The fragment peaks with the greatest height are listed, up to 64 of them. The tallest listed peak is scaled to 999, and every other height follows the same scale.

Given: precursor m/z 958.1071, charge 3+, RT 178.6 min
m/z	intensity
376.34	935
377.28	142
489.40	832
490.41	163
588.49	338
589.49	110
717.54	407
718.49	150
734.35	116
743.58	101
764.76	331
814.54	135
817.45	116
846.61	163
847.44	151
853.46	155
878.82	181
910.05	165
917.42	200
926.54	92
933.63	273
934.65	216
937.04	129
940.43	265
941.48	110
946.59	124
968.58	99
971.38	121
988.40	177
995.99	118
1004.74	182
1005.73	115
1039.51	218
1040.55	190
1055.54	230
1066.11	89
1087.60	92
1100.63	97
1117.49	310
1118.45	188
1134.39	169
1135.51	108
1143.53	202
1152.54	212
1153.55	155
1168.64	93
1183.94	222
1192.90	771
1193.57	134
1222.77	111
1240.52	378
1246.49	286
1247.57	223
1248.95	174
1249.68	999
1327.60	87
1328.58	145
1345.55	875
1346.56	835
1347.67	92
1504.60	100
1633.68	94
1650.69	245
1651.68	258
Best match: NWDQEDEAEEVGTFSMASEEVLK[+229.1629]
How sure: 99%
Other candidates: none close
Modifications: a TMT 6/10/11-plex tag on K23
Formula: C120[13C]4H187N28[15N]O47S
Error: +1.2 ppm
Explained intensity: 63%
Organism: Homo sapiens
Order not shown by the fragments: N1-E5, D6-E7, G12-F14, S15-M16
Interpreted peaks:
m/z 376.34: y1+
m/z 377.28: y1+ iso1
m/z 489.40: y2+
m/z 490.41: y2+ iso1
m/z 588.49: y3+
m/z 589.49: y3+ iso1
m/z 717.54: y4+
m/z 718.49: y4+ iso1
m/z 743.58: b13-H2O++
m/z 764.76: y12++
m/z 846.61: y5+
m/z 878.82: y14++
m/z 917.42: b7+
m/z 933.63: y6+
m/z 971.38: b8-NH3+
m/z 988.40: b8+
m/z 1004.74: y7+
m/z 1005.73: y7+ iso1
m/z 1100.63: y18++
m/z 1117.49: b9+
m/z 1118.45: b9+ iso1
m/z 1192.90: b21++
m/z 1222.77: y9+
m/z 1246.49: b10+
m/z 1247.57: b10+ iso1
m/z 1248.95: b22++
m/z 1327.60: b11-H2O+
m/z 1328.58: b11-NH3+
m/z 1345.55: b11+
m/z 1346.56: b11+ iso1
m/z 1633.68: b14-NH3+
m/z 1650.69: b14+
m/z 1651.68: b14+ iso1

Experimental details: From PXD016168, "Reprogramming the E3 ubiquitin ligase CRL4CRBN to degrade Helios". In terms of species, the sample is from Homo sapiens. Recorded for this sample: run type: fraction series; strain: Jurkat; material: cells; health: T-cell acute lymphoblastic leukemia cell line; time: 4 hours; tmt channels: vehicle (DMSO) x3, ALV1 1 µM, ALV2 1 µM; fraction: 23. Cleaved with trypsin. Run on Orbitrap Fusion Lumos, fragmented with CID. Fragment tolerance: 0.5 m/z.